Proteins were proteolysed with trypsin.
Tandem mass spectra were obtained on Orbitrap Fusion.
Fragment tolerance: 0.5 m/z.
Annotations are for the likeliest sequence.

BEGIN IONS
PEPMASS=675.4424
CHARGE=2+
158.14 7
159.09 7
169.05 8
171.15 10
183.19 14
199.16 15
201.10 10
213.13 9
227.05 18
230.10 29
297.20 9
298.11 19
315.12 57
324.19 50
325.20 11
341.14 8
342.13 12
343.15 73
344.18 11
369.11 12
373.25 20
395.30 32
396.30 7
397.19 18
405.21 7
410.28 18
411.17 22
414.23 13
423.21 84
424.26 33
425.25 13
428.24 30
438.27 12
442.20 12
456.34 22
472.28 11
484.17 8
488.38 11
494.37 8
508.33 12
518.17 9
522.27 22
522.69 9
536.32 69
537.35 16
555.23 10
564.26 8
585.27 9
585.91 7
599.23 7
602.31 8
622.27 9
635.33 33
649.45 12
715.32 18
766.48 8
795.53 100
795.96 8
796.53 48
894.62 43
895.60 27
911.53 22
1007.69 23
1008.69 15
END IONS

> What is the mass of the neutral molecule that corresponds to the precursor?
Result 1348.870 Da; calc: (m/z − 1.00728) × 2.

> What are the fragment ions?
795.53 y(7), 343.15 b(4), 315.12 a(4), 894.62 y(8), 428.24 a(5), 230.10 b(3), 895.60 y(8) 13C, 1007.69 y(9), 456.34 b(5), 373.25 y(3), 1008.69 y(9) 13C, 438.27 b(5)-H2O, 472.28 y(4), 555.23 b(6)

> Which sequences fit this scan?
1. GGDLIVPLLVILK, probability 99%

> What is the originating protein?
Glycosyl transferase, family 2 (Tery_3238, Q10ZH1), residues 240 to 252.